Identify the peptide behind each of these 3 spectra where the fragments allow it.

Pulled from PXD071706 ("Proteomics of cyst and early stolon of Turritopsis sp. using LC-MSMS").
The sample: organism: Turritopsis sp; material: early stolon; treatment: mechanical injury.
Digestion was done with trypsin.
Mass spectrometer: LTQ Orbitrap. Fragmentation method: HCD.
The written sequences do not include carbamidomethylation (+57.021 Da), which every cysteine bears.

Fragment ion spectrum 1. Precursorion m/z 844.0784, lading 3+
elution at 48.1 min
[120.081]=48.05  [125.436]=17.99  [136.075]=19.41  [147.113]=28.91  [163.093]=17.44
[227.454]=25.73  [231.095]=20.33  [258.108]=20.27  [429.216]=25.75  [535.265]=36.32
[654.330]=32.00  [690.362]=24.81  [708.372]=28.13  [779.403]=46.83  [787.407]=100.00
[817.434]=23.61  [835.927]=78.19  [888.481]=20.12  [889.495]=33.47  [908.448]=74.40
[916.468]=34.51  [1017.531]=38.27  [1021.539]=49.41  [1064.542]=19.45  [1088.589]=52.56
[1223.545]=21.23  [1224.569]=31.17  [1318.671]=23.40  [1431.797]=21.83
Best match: HEQLTVAEITNACFEPANQMVK - 0.45; else HEQITVAEITNACFEPANQMVK - 0.45
Precursor neutral mass: 2529.213 Da
Interpreted peaks for the leading candidate:
120.081 → imm. F
147.113 → y1
258.108 → int(EQ)
654.330 → b12²⁺
690.362 → y6
708.372 → b6
779.403 → b7
787.407 → y7
908.448 → b8
916.468 → y8
1021.539 → b9
1223.545 → y10

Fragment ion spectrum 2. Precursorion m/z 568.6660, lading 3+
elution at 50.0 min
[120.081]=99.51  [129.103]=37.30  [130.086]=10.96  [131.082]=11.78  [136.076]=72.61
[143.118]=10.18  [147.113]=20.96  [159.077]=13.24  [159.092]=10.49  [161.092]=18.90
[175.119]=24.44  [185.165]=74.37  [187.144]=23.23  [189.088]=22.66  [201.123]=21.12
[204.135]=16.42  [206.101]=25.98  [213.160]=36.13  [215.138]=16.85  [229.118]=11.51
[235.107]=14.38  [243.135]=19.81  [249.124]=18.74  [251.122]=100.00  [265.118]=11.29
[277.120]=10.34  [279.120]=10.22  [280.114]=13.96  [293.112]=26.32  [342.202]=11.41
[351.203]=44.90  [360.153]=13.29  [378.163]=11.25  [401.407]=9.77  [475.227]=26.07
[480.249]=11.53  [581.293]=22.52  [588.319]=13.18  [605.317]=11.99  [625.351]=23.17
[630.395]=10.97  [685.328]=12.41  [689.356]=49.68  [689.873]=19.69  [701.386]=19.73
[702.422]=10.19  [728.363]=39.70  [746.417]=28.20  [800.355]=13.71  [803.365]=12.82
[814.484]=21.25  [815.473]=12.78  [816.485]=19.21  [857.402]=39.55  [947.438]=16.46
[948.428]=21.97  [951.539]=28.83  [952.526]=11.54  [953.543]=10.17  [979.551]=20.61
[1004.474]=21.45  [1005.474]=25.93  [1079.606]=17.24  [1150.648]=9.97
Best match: LVLEVAQHLGE(me)NIVR - 0.85; else another sequence or form - 0.15
Bonds covered: 9 of 14
Precursor neutral mass: 1702.976 Da
Interpreted peaks:
175.119 → y1
185.165 → a2
213.160 → b2
342.202 → y6-H2O²⁺
351.203 → y6²⁺
625.351 → y11²⁺
689.873 → y12²⁺
701.386 → y6
746.417 → y13²⁺
814.484 → y7
951.539 → y8
1079.606 → y9
1150.648 → y10

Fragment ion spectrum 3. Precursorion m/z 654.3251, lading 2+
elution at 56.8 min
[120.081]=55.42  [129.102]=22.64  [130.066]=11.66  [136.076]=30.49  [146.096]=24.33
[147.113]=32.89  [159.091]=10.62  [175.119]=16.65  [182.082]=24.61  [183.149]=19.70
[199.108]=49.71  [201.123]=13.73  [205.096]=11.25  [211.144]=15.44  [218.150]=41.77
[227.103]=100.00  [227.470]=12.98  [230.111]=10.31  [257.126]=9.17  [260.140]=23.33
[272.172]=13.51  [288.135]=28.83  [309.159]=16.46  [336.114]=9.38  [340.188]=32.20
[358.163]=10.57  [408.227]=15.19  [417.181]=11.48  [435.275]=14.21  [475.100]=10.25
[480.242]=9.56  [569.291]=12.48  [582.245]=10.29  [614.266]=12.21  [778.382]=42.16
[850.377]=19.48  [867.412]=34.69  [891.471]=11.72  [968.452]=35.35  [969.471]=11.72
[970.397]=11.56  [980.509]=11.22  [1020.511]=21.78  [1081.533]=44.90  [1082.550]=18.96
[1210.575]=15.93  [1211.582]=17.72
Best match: PELTQQMFDAK - 0.99
Bonds covered: 8 of 10
Precursor neutral mass: 1306.636 Da
Specificity: one end was not made by the enzyme
Interpreted peaks:
120.081 → imm. F
129.102 → y1-H2O
147.113 → y1
199.108 → a2
201.123 → y2-NH3
218.150 → y2
227.103 → b2
257.126 → int(QQ)
340.188 → b3
480.242 → y4
569.291 → b5
850.377 → y7-NH3
867.412 → y7
968.452 → y8
1081.533 → y9
1210.575 → y10
1211.582 → y10 iso1